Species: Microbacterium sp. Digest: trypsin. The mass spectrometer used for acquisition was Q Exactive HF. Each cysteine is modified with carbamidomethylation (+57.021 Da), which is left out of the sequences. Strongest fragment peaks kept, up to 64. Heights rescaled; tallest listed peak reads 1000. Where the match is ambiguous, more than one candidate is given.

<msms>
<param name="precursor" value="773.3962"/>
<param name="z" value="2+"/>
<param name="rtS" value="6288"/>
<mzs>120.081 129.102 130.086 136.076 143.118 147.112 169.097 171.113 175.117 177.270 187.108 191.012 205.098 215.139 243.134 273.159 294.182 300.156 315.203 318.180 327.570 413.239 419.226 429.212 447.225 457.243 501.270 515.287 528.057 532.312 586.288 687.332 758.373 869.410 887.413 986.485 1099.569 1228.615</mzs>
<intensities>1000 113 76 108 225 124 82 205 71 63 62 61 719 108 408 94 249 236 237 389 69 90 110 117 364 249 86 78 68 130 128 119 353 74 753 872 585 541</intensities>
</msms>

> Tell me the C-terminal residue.
That is lysine (K).

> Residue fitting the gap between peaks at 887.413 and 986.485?
The gap comes to 99.072. The residue that fits is valine (V), residue mass 99.068.

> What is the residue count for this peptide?
It contains 13 residues.

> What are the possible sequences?
FGLELVEATEYFK (0.99)

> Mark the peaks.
{"y1": 147.112, "y2": 294.182, "y3": 457.243, "y4": 586.288, "y5": 687.332, "y6": 758.373, "y7": 887.413, "y8": 986.485, "y9": 1099.569, "y10": 1228.615, "b2": 205.098, "b3": 318.180, "b4": 447.225, "y1-H2O": 129.102, "y1-NH3": 130.086, "y7-H2O": 869.410, "b4-H2O": 429.212, "a4": 419.226, "internal GL-CO": 143.118, "internal GL": 171.113, "internal LE-CO": 215.139, "internal LE": 243.134, "internal GLE": 300.156, "internal GLEL": 413.239, "immonium F": 120.081, "immonium Y": 136.076}

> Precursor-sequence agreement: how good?
The deviation from the calculated m/z of 773.3954 is +1.0 ppm.

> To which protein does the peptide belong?
Aspartate--tRNA ligase (aspS, A0ACD4B8C9, Microbacterium maritypicum), residues 290 to 302.

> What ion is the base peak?
What appears at m/z 120.081 is immonium F, namely the immonium ion of phenylalanine.